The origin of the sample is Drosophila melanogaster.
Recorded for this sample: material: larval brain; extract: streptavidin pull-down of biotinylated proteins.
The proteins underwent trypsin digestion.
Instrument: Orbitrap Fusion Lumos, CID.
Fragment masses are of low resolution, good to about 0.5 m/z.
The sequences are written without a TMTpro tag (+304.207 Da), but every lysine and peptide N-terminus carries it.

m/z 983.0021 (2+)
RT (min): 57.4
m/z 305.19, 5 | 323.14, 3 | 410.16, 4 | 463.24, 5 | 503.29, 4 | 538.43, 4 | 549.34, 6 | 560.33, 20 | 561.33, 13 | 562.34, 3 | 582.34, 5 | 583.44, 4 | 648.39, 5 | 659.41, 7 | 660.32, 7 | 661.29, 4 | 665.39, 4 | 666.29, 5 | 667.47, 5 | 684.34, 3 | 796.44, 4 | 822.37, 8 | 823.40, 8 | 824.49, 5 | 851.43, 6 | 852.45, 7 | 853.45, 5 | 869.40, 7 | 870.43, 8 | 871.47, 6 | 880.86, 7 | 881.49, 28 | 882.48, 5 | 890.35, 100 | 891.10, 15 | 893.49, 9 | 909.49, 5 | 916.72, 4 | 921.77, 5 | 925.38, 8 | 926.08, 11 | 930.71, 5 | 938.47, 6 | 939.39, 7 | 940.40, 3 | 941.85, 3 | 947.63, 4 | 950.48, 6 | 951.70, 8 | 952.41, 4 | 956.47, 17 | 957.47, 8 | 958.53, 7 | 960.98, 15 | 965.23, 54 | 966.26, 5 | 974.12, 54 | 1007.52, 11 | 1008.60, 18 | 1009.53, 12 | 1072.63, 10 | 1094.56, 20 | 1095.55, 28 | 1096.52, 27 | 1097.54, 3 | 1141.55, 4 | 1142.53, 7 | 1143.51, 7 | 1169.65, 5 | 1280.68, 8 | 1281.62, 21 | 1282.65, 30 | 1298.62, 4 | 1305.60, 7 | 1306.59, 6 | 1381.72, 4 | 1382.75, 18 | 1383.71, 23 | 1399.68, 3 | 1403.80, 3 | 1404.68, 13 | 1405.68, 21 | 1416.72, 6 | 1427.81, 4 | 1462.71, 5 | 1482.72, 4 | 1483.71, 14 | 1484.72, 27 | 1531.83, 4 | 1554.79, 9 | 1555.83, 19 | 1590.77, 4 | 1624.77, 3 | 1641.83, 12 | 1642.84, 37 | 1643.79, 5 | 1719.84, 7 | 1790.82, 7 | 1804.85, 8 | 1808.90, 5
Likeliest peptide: EDQTDYLEESK
Assignment confidence: probable
Calculated monoisotopic mass: 1963.9872 Da
Error: +1.3 ppm
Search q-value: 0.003
Residues the ladder does not order: Q3-D5, S10-K11
Fragment matches:
538.43	y2
549.34	b2
659.41	b3-H2O
660.32	b3-NH3
661.29	b3-NH3 isotope
667.47	y3
796.44	y4
893.49	b5
909.49	y5
974.12	precursor-H2O²⁺
1072.63	y6
1141.55	a7
1280.68	b8-H2O
1281.62	b8-NH3
1298.62	b8
1416.72	y9
1427.81	b9
1531.83	y10